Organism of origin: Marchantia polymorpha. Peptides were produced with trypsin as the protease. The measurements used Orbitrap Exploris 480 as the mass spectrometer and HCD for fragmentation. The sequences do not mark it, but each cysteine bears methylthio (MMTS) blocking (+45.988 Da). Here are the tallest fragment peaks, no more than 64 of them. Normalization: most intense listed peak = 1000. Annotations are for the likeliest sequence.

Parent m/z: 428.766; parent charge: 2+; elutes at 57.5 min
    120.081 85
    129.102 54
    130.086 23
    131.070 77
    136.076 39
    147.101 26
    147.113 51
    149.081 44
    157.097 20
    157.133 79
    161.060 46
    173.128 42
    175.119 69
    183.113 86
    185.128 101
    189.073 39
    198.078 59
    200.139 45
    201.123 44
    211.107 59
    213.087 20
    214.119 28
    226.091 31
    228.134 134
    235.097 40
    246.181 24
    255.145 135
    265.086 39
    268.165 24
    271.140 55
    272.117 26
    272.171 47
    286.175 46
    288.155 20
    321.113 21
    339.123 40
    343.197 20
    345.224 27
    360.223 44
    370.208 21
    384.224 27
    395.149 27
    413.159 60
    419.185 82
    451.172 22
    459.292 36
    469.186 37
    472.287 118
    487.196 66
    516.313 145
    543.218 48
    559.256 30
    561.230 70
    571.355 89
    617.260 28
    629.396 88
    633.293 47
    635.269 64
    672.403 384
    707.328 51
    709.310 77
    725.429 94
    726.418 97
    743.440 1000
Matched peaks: y(1) +K = 147.11, y(2) +V = 246.18, y(3) +N = 360.22, y(4) +V = 459.29, y(5) +G = 516.31, y(6) +L = 629.40, y(7) +N = 743.44, b(2) +LN = 228.13, y(1)-H2O = 129.10, y(1)-NH3 = 130.09, y(3)-NH3 = 343.20, y(7)-NH3 = 726.42, b(2)-NH3 = 211.11, a(2) = 200.14, int GVN = 271.14, int GVNV = 370.21, int NLGV = 384.22
Rank 1: LNLGVNVK
Match confidence: near certain
PTMs: none
Chemical formula: C38H69N11O11
Theoretical neutral mass: 855.5178 Da